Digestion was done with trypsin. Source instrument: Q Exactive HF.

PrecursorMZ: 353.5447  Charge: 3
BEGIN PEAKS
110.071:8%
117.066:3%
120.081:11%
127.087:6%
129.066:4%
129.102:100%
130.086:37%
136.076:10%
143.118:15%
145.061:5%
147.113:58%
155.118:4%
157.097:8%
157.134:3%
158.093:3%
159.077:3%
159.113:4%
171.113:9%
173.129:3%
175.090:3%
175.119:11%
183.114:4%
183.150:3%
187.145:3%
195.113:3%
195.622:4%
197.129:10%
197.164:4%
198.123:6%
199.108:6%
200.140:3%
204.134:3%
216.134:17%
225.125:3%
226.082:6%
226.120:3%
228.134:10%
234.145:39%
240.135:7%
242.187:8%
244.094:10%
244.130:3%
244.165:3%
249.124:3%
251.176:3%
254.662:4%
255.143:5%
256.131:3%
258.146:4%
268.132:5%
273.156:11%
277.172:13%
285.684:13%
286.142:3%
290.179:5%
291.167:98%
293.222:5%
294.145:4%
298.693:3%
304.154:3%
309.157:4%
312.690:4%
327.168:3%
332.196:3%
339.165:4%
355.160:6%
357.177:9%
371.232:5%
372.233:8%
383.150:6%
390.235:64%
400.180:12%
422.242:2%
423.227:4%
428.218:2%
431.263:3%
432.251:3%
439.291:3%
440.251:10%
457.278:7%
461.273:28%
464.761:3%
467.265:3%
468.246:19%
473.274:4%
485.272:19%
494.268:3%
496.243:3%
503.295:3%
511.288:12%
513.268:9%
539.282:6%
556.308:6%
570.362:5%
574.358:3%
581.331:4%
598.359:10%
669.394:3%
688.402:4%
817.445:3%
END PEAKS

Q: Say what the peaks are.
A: 117.07: internal-GS-CO, 129.10: y1-H2O+, 130.09: y1-NH3+, 143.12: internal-AV-CO, 145.06: internal-GS, 147.11: y1+, 157.10: internal-VG, 171.11: internal-AV, 195.62: y4++, 200.14: internal-NL-CO, 216.13: y2-H2O+, 226.08: internal-EN-H2O, 226.12: internal-VGS-H2O, 228.13: internal-NL, 234.15: y2+, 240.14: internal-KE-H2O, 242.19: b2+, 244.09: internal-EN, 244.13: internal-VGS, 258.15: internal-KE, 273.16: y3-H2O+, 291.17: y3+, 339.17: internal-ENL-H2O, 357.18: internal-ENL, 371.23: b3+, 390.24: y4+, 428.22: internal-ENLA, 457.28: a4+, 461.27: y5+, 464.76: y9-NH3++, 467.27: b4-H2O+, 468.25: b4-NH3+, 473.27: y9++, 485.27: b4+, 570.36: a5+, 574.36: y6+, 581.33: b5-NH3+, 598.36: b5+, 669.39: b6+, 688.40: y7+, 817.45: y8+

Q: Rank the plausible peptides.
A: IKENLAVGSK
ID confidence: almost certain

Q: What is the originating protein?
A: Desmocollin-3 (DSC3, Q14574), residues 480 to 489.